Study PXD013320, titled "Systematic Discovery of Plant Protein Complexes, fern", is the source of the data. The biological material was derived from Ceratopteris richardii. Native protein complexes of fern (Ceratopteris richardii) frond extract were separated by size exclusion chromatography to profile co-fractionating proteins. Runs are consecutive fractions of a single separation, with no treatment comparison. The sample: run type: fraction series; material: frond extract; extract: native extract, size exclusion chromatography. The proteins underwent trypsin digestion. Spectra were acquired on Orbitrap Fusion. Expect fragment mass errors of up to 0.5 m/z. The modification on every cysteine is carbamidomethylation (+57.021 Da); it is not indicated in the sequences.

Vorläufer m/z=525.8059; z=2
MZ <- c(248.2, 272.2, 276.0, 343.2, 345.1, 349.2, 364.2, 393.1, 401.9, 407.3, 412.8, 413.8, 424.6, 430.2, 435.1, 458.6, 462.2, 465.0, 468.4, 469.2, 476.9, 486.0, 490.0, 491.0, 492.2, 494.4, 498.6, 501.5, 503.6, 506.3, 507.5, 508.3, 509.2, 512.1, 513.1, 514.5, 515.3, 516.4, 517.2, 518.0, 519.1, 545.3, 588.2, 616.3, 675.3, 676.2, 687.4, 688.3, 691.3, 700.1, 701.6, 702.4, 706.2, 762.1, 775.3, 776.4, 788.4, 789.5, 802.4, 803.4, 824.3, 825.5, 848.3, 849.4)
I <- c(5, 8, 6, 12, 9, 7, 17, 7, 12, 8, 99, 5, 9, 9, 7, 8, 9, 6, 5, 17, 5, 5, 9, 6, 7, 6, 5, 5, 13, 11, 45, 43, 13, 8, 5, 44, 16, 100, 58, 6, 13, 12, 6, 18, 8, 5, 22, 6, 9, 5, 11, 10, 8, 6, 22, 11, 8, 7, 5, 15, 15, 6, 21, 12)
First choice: ILHAAAEGIR
Reliability: 0.99
PTMs: none
Elemental formula: C46H79N15O13
Monoisotopic mass: 1049.5982 Da
Precursor error: -0.9 ppm
Matched intensity: 34%
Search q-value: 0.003
Measured neutral mass: 1049.597 Da
Residues whose order the peaks leave open: A6-E7, G8-R10
Matched peaks:
ion	m/z
y3	345.1
b3	364.2
a4	407.3
y8^2	412.8
b5	506.3
parent-H2O^2	516.4
y5	545.3
y6	616.3
y7	687.4
y8	824.3
y8 13C	825.5